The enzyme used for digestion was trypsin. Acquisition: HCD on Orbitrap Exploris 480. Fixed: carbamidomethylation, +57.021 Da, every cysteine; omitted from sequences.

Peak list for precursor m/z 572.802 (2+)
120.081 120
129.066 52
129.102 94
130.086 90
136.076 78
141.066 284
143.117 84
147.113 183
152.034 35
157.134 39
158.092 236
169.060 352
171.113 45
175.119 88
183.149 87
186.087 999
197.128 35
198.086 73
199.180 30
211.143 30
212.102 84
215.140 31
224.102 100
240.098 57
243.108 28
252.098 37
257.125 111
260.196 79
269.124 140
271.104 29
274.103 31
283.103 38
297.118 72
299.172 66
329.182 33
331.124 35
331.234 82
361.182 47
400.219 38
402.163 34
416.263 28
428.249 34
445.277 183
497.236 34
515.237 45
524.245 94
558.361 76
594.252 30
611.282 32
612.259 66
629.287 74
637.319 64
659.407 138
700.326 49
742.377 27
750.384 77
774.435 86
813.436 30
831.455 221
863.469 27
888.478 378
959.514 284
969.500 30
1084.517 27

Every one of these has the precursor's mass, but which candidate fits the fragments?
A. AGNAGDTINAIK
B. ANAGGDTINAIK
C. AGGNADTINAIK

Which one? B, ANAGGDTINAIK. Matched ions (b and y): 11 for A, 13 for B and 11 for C.

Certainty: confident
Peak assignments:
int AG 129.066
y1-H2O 129.102
y1-NH3 130.086
y1 147.113
a2 158.092
b2-NH3 169.060
b2 186.087
int TI-H2O 197.128
int TI 215.140
b3-NH3 240.098
int NAG 243.108
b3 257.125
y2 260.196
int GDT 274.103
b4-NH3 297.118
int INA 299.172
int TIN 329.182
int GGDT 331.124
y3 331.234
int TINA 400.219
y4-NH3 428.249
y4 445.277
y5 558.361
y6 659.407
b8 700.326
y7 774.435
y8 831.455
y9 888.478
y10 959.514